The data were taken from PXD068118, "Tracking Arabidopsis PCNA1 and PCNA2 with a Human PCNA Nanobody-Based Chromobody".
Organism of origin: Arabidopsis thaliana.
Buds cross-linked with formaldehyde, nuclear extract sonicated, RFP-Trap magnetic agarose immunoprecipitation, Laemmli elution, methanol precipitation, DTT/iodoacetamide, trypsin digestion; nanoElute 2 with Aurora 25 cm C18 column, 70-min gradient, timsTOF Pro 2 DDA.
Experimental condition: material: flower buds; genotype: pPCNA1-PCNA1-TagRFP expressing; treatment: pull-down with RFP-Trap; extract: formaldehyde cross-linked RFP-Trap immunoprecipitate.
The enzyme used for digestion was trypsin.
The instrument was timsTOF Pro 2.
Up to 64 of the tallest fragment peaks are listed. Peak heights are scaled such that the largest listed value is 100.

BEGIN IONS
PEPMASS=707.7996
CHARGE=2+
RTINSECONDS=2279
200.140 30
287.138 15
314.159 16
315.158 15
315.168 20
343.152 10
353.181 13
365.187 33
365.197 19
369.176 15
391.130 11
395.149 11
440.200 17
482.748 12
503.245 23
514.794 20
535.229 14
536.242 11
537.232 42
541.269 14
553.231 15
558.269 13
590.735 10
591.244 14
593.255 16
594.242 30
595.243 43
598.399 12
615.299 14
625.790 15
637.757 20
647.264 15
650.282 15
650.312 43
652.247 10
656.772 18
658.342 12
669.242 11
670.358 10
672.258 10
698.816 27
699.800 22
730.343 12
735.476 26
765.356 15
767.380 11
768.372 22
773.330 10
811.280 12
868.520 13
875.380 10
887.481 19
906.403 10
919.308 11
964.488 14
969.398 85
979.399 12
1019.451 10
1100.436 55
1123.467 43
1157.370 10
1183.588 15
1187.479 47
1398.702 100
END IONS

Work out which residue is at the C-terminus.
It is lysine (K).

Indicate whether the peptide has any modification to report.
Yes, the peptide has oxidation on M6, deamidation on N7 and deamidation on N10.

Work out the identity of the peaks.
y3 (365.187), y5 (537.232), y6 (650.312), y7 (765.356), y9 (969.398), y10 (1100.436), y11 (1187.479), y11²⁺ (594.242), b3 (315.168), a2 (200.140), internal GN[+0.9840]MS (391.130)

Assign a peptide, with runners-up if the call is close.
NLSMGM[+15.9949]N[+0.9840]LGN[+0.9840]MSK
Match confidence: confident

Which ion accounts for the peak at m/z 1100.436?
The signal at m/z 1100.436 is annotated y10: the last 10 residues (MGMNLGNMSK), charge 1+.

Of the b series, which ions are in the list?
b3.

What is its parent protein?
Proliferating cellular nuclear antigen 1 (PCNA, Q9M7Q7), residues 65 to 77; the same sequence is also encoded elsewhere (other genes: 1).

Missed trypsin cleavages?
Zero.